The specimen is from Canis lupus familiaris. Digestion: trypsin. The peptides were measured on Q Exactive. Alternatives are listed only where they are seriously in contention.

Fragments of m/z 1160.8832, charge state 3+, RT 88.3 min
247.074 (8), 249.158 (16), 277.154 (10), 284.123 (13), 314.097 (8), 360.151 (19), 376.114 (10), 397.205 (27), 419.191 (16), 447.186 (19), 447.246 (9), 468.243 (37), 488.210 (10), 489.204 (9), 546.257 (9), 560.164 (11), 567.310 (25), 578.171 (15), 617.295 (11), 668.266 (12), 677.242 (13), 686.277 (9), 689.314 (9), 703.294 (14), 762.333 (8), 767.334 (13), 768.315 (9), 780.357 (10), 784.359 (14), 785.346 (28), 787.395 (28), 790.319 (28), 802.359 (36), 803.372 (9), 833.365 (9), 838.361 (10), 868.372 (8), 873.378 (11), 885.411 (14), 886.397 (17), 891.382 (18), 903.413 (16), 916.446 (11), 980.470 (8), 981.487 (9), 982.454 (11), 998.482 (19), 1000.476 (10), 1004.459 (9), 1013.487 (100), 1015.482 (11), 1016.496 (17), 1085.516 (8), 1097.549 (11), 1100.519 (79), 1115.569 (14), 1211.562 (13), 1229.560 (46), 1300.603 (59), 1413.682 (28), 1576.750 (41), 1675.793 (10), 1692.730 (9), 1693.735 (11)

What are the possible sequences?
1) SSNAQNTVTIVDMESDLVYLAESPEGYVAYSK 0.99

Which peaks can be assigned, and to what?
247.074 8 int DM
249.158 16 int YL-CO
277.154 10 int YL
284.123 13 int PEG
314.097 8 ?
360.151 19 b4
376.114 10 int DME
397.205 27 y3
419.191 16 ?
447.186 19 int PEGY
447.246 9 ?
468.243 37 y4
488.210 10 b5
489.204 9 ?
546.257 9 int PEGYV
560.164 11 ?
567.310 25 y5
578.171 15 ?
617.295 11 ?
668.266 12 ?
677.242 13 ?
686.277 9 b7-NH3
689.314 9 ?
703.294 14 b7
762.333 8 ?
767.334 13 ?
768.315 9 ?
780.357 10 y14-NH3++
784.359 14 b8-H2O
785.346 28 b8-NH3
787.395 28 y7
790.319 28 ?
802.359 36 b8
803.372 9 ?
833.365 9 ?
838.361 10 ?
868.372 8 ?
873.378 11 ?
885.411 14 b9-H2O
886.397 17 b9-NH3
891.382 18 ?
903.413 16 b9
916.446 11 y8
980.470 8 ?
981.487 9 ?
982.454 11 ?
998.482 19 b10-H2O
1000.476 10 ?
1004.459 9 ?
1013.487 100 y9
1015.482 11 ?
1016.496 17 b10
1085.516 8 ?
1097.549 11 b11-H2O
1100.519 79 y10
1115.569 14 b11
1211.562 13 y11-H2O
1229.560 46 y11
1300.603 59 y12
1413.682 28 y13
1576.750 41 y14
1675.793 10 y15
1692.730 9 b16
1693.735 11 b16 M+1

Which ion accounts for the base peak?
At m/z 1013.487: y9, corresponding to the last 9 residues (PEGYVAYSK), charge 1+.

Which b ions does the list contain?
b4, b5, b7, b8, b9, b10, b11 and b16.

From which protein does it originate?
Transferrin receptor protein 1 (TFRC, Q9GLD3), residues 203 to 234; number of other genes with the same peptide: 3.